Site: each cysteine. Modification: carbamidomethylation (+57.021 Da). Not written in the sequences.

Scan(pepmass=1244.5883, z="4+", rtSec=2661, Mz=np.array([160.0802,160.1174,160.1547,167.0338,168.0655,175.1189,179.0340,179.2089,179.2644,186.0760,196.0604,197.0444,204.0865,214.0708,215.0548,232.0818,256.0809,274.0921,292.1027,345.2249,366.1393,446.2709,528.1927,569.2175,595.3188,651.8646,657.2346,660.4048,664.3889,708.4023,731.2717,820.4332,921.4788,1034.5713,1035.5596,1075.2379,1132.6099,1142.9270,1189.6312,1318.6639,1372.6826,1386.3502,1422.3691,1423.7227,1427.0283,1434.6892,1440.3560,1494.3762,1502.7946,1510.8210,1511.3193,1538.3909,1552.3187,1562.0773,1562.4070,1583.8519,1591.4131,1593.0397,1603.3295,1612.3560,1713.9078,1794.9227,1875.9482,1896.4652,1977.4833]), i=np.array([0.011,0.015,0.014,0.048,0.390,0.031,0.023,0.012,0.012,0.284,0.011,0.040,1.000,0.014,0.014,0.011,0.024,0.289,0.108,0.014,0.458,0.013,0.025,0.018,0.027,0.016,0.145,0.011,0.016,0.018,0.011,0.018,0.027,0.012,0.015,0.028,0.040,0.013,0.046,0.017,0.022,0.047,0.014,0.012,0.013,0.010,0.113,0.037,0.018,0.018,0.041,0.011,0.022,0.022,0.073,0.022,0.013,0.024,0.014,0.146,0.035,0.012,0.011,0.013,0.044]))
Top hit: no reliable match

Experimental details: Sample conditions: material: plasma. Peptides were generated by digestion with trypsin. The data were collected using HCD fragmentation.